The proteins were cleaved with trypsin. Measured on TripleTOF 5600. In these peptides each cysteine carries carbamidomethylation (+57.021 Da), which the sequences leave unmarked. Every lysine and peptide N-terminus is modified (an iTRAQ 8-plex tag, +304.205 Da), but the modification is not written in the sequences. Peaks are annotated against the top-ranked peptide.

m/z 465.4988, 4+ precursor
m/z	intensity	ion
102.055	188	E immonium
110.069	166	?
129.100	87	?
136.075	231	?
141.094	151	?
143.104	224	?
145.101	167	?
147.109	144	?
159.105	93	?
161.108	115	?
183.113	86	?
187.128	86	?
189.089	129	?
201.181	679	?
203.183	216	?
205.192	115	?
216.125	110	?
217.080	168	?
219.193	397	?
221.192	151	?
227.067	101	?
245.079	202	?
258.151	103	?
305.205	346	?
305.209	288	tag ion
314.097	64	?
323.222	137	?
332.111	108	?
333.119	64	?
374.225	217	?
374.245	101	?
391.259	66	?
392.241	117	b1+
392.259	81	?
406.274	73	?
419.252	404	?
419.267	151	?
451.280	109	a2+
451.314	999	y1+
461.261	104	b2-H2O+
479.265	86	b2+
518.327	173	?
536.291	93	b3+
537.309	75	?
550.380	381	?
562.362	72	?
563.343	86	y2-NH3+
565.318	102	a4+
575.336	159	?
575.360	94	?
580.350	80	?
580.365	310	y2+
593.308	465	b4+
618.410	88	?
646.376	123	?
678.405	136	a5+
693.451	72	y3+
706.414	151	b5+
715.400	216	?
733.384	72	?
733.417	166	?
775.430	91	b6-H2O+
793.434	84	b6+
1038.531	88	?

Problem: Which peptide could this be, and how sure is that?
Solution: SSGGLSEDEIEK
Match probability: 99%
Alternatives: none

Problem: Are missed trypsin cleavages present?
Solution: It has none.

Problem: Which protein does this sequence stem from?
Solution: Heat shock 70 kDa protein, mitochondrial (Ahy_A10g050887, A0A445BAR6), residues 543 to 554; it is shared, with other genes numbering 1.